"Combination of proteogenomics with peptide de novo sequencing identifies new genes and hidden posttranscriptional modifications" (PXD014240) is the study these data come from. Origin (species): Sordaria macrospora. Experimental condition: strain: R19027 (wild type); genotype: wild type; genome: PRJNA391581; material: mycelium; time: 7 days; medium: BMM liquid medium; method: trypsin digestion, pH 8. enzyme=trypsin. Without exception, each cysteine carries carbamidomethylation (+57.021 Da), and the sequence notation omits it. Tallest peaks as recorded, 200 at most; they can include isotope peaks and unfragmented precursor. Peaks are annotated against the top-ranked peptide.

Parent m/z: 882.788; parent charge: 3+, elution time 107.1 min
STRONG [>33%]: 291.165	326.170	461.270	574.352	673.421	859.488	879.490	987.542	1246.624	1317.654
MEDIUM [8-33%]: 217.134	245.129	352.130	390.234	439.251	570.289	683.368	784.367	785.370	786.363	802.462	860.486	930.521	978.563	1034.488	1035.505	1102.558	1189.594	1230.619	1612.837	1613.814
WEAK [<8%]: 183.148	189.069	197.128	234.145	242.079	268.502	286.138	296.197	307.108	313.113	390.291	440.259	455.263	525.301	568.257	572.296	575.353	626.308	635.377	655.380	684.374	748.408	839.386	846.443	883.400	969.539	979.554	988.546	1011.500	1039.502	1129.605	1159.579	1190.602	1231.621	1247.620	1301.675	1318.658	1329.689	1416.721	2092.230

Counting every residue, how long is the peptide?
Its length is 27 residues.

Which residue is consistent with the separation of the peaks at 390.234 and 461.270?
Observed difference: 71.036. Matching residue: alanine (A). Residue mass: 71.037.

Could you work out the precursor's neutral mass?
Result 2645.342 Da; calc: (m/z − 1.00728) × 3.

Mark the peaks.
234.15 (y(2) +SK) | 291.17 (y(3) +G) | 390.23 (y(4) +V) | 461.27 (y(5) +A) | 574.35 (y(6) +L) | 673.42 (y(7) +V) | 802.46 (y(8) +E) | 859.49 (y(9) +G) | 930.52 (y(10) +A) | 987.54 (y(11) +G) | 1102.56 (y(12) +D) | 1189.59 (y(13) +S) | 1246.62 (y(14) +G) | 1317.65 (y(15) +A) | 1416.72 (y(16) +V) | 1612.84 (y(18) +PV) | 189.07 (b(2) +GM) | 352.13 (b(3) +Y) | 1034.49 (b(9)) | 1230.62 (b(11) +PV) | 1329.69 (b(12) +V) | 969.54 (y(11)-H2O) | 197.13 (internal PV) | 217.13 (internal PF-CO) | 245.13 (internal PF) | 286.14 (internal GEV) | 296.20 (internal PVV) | 326.17 (internal PLD) | 439.25 (internal PLDL) | 455.26 (internal PFPL) | 570.29 (internal PFPLD) | 635.38 (internal PLDLPV) | 575.35 (y(6) isotope) | 860.49 (y(9) isotope) | 988.55 (y(11) isotope) | 1190.60 (y(13) isotope) | 1231.62 (b(11) isotope) | 1247.62 (y(14) isotope) | 1318.66 (y(15) isotope)

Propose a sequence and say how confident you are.
GMYPFPLDLPVVAGSDGAGEVLAVGSK - 0.99

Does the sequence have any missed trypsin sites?
No missed cleavages.

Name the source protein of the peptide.
Enoyl reductase (ER) domain-containing protein (SMACR_08655, A0A8S8ZHV9), residues 56 to 82.